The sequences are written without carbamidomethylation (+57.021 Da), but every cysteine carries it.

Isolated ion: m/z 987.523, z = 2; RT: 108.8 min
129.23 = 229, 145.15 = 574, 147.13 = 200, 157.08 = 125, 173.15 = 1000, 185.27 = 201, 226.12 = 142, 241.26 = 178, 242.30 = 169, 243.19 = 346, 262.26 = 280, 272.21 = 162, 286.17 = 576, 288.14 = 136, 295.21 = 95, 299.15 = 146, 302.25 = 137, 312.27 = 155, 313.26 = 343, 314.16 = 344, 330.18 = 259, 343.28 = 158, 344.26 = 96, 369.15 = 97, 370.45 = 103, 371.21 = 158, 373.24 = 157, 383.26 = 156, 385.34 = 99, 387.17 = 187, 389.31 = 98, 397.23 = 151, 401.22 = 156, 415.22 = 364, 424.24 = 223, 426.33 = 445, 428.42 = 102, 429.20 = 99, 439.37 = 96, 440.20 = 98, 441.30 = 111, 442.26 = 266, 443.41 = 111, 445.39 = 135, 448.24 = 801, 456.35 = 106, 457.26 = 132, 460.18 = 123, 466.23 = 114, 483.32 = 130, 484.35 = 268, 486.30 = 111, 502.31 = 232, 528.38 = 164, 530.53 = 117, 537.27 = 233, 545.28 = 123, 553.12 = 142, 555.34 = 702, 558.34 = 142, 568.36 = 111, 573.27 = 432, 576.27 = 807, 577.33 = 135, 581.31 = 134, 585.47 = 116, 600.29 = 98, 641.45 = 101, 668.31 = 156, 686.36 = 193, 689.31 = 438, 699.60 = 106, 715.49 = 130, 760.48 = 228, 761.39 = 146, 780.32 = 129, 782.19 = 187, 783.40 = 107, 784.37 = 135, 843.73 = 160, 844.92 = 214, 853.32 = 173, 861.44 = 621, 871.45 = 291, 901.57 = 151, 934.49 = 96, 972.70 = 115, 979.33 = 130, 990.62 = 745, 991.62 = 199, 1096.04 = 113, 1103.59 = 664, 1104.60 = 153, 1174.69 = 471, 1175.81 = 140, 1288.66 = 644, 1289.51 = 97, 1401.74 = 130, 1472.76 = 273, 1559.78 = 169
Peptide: TAIESALNALETALKGEDK
Confidence: almost certain, 99%
Modifications: none | Formula: C84H144N22O32 | Theoretical neutral mass: 1973.0317 Da | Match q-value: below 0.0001 | Residues the ladder does not order: T1-A2, G16-E17
Annotation: 145.15 a2; 147.13 y1; 173.15 b2; 262.26 y2; 286.17 b3; 387.17 a4; 397.23 b4-H2O; 415.22 b4; 448.24 y4; 502.31 b5; 545.28 a6; 555.34 b6-H2O; 573.27 b6; 576.27 y5; 577.33 y5 isotope; 668.31 b7-H2O; 686.36 b7; 689.31 y6; 760.48 y7; 761.39 y7 isotope; 844.92 y16 2+; 861.44 y8; 871.45 b9; 901.57 y17 2+; 990.62 y9; 991.62 y9 isotope; 1103.59 y10; 1104.60 y10 isotope; 1174.69 y11; 1175.81 y11 isotope; 1288.66 y12; 1289.51 y12 isotope; 1401.74 y13; 1472.76 y14; 1559.78 y15

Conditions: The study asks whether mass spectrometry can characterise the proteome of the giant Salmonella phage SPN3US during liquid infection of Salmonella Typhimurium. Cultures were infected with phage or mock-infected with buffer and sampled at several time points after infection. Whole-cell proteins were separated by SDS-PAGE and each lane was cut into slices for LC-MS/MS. Sample details: organism: Salmonella enterica serovar Typhimurium; material: cells; medium: M9CA medium with glucose. Peptides were produced with trypsin as the protease. The mass spectrometer was Orbitrap Fusion Lumos. Low-resolution MS/MS; allow 0.5 m/z on fragment masses.